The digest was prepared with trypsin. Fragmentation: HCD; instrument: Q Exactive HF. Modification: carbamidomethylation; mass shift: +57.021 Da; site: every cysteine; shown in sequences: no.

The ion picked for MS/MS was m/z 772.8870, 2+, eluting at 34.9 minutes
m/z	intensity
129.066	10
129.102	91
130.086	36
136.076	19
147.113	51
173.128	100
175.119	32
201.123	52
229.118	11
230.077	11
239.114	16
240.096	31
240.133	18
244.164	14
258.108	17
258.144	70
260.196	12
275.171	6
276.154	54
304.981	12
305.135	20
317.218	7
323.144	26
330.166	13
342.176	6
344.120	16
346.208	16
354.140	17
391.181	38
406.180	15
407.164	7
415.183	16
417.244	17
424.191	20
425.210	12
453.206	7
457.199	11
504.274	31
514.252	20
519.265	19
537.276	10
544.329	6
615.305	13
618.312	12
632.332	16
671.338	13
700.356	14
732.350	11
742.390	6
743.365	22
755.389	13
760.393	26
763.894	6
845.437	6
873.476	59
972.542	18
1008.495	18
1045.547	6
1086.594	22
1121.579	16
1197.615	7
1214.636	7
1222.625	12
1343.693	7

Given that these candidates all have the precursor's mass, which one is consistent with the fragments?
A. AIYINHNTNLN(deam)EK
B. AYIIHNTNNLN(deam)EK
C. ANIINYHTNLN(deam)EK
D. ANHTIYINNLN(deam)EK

D
Matching the b and y ions to the spectrum gives 5 for A, 6 for B, 5 for C and 12 for D.

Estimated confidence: 0.99
Peak assignments: 129.102 = y1-18, 130.086 = y1-17, 136.076 = imm Y, 147.113 = y1, 258.144 = y2-18, 276.154 = y2, 305.135 = b3-18, 323.144 = b3, 342.176 = internal INN, 391.181 = y3, 406.180 = b4-18, 407.164 = b4-17, 424.191 = b4, 457.199 = internal NNLN(deam), 519.265 = b5-18, 537.276 = b5, 618.312 = y5, 671.338 = y11-18(2+), 732.350 = y6, 845.437 = y7, 1008.495 = y8, 1121.579 = y9, 1222.625 = y10